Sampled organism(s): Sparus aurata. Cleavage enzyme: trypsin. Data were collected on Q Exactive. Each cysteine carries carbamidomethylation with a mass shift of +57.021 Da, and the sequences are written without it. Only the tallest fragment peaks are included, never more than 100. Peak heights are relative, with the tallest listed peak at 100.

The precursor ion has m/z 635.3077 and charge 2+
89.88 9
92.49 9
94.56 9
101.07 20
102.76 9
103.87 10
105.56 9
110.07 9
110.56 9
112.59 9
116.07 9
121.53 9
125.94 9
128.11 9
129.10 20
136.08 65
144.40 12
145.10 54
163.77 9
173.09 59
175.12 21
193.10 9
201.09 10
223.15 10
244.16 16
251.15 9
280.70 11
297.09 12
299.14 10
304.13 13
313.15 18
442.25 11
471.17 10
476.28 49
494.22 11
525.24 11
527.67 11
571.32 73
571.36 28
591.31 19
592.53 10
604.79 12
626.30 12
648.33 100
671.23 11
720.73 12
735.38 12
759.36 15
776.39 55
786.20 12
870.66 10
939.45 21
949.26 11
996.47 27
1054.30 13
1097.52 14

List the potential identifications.
TATGYQGN(+0.98)TLSR
Estimated confidence: 0.99

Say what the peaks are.
101.07 is imm. Q, 136.08 is imm. Y, 145.10 is a2, 173.09 is b2, 175.12 is y1, 313.15 is b4-H2O, 476.28 is y4, 494.22 is b5, 591.31 is y5, 626.30 is precursor-H2O(2+), 648.33 is y6, 759.36 is y7-NH3, 776.39 is y7, 939.45 is y8, 996.47 is y9, 1097.52 is y10